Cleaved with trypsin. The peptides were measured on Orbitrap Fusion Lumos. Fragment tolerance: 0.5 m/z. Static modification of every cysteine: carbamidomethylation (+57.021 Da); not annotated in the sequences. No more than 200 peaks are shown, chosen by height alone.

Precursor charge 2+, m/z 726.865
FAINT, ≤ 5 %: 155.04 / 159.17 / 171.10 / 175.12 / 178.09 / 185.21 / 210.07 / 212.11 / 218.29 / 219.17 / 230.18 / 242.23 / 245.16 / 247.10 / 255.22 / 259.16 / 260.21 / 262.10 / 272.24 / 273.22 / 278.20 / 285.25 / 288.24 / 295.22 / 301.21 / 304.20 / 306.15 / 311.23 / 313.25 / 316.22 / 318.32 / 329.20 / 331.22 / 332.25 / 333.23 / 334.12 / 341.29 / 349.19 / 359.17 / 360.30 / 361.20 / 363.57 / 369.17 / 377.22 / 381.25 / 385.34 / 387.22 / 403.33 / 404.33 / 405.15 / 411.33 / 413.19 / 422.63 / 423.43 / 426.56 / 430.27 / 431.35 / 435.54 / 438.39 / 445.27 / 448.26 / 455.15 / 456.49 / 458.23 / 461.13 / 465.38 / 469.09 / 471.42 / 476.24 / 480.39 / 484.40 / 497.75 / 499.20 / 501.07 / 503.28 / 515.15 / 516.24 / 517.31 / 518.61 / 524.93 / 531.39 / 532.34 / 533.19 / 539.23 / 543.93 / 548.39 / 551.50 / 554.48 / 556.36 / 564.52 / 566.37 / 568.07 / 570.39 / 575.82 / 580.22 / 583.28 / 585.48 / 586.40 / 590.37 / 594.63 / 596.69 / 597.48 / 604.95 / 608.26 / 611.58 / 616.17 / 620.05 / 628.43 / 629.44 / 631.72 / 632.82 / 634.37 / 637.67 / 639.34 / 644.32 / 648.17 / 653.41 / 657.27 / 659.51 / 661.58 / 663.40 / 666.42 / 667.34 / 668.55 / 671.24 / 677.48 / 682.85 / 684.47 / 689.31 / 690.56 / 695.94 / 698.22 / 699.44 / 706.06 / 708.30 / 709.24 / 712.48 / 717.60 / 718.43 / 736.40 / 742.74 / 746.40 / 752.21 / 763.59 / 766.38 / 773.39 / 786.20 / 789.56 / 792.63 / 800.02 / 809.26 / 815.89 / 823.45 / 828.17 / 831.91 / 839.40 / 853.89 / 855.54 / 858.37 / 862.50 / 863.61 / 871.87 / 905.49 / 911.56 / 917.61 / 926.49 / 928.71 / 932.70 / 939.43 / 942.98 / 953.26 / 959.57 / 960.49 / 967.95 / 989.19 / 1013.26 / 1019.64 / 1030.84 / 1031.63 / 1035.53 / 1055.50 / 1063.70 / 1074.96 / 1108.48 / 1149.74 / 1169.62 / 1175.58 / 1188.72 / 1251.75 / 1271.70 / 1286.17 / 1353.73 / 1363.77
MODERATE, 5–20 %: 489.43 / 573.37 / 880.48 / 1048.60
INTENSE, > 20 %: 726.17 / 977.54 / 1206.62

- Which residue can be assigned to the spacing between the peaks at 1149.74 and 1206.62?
  The two peaks differ by 56.88; this matches glycine (G), residue mass 57.02.

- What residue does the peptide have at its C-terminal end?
  Arginine, R.

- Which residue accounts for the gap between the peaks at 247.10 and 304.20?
  A difference of 57.10 is observed; it matches glycine (G), residue mass 57.02.

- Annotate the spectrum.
  y(7) 736.40, y(8) +S 823.45, y(10) +PG 977.54, y(10)²⁺ 489.43, y(11) +A 1048.60, y(11)²⁺ 524.93, y(12) +T 1149.74, y(13) +G 1206.62, b(2) +VF 247.10, b(3) +G 304.20, b(8) 717.60, y(10)-H2O 959.57, b(4)-H2O 387.22, b(5)-H2O 458.23, a(2) 219.17, a(4) 377.22, a(5) 448.26, b(8) iso1 718.43, y(10)-H2O iso1 960.49

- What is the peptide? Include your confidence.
  VFGTAPGSYGAGVNR
Posterior probability: 0.99

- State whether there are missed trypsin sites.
  No.